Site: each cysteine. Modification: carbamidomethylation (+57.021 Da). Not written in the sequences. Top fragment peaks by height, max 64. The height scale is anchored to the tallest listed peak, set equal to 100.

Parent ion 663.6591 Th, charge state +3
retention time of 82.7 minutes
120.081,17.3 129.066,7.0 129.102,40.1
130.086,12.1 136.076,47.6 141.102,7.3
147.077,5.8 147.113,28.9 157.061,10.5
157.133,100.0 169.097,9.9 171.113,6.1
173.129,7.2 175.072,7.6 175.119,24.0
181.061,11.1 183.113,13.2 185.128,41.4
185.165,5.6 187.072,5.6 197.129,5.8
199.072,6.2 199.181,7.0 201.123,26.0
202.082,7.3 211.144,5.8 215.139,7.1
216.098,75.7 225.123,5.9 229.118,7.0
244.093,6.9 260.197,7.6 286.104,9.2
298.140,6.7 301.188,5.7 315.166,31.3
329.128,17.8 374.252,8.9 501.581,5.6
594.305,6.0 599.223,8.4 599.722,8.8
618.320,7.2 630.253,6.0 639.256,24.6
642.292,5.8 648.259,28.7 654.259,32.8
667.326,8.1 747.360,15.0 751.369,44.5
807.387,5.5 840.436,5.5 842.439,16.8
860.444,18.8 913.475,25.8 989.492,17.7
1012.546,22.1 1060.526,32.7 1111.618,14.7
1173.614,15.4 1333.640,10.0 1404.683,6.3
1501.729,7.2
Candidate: ALSSEPACLAEIEEDKAR (99%)
Modifications: only the fixed ones | Mass error: +1.7 ppm | From protein: DNA-dependent protein kinase catalytic subunit (PRKDC, P78527) | Protein's organism: Homo sapiens | Peptide ends: one end was not made by the enzyme | Residues whose order the peaks leave open: A1-L2, S3-E5, E14-D15, K16-A17
Assigned peaks: 157.13 = a2 | 175.12 = y1 | 185.13 = b2 | 298.14 = internal EPA | 315.17 = internal DKA | 329.13 = internal PAC | 374.25 = y3 | 618.32 = y5 | 642.29 = internal PACLAE | 667.33 = y11^2+ | 747.36 = y6 | 751.37 = y13^2+ | 807.39 = y14-NH3^2+ | 842.44 = y7-H2O | 860.44 = y7 | 989.49 = y8 | 1060.53 = y9 | 1173.61 = y10 | 1333.64 = y11 | 1404.68 = y12 | 1501.73 = y13

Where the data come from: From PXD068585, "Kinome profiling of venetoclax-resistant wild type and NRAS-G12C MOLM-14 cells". Sampled organism(s): Homo sapiens. Conditions of this sample: strain: MOLM-14; material: cells; genotype: NRAS G12C; extract: multiplexed kinase inhibitor bead enrichment. Protein cleavage by trypsin. Which instrument and fragmentation? Q Exactive HF and HCD.